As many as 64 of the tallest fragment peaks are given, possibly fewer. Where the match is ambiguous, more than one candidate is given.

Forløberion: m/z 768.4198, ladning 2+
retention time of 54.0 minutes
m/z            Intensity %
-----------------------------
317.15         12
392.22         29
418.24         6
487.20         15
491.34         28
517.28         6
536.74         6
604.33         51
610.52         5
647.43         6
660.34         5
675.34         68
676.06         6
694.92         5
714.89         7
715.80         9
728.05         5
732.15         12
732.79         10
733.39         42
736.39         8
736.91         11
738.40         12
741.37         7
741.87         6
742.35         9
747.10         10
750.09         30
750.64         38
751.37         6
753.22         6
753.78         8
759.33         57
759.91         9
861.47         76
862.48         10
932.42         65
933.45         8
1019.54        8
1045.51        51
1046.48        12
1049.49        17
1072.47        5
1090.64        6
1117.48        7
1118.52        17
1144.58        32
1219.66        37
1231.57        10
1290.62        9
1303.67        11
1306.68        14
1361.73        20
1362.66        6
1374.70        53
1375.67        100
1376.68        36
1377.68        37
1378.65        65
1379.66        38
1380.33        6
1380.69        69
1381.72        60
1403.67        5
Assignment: (tmtpro)-SVLAGEASAEAAR (99%)
Mods: a TMTpro tag on the N-terminus
Chemical formula: C58[13C]7H111N17[15N]2O23
Matched intensity: 41%
Bonds covered: 10 of 12
Protein: Phosphoserine phosphatase (KY5_4537c, A0A291QDM8)
Residues: 18-30
Measured neutral mass: 1534.825 Da
Order taken from the database: A4-E6
What each peak is:
ion	m/z
y3	317.15
b1	392.22
b2	491.34
y5	517.28
y6	604.33
a4	647.43
y7	675.34
precursor-18^2	759.33
y9 or b6	861.47
y10	932.42
y10+i	933.45
b8	1019.54
y11	1045.51
y11+i	1046.48
b9-18	1072.47
b9	1090.64
y12	1144.58
b10	1219.66
b11	1290.62
b12	1361.73
b12+i	1362.66

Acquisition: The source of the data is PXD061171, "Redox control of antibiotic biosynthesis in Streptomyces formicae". The sample comes from Streptomyces formicae. Conditions of this sample: material: whole-cell biomass; medium: SFM agar; time: 5 days growth. Digest: trypsin. MS2 spectra: CID, acquired on Orbitrap Eclipse. Low-resolution MS/MS; allow 0.5 m/z on fragment masses.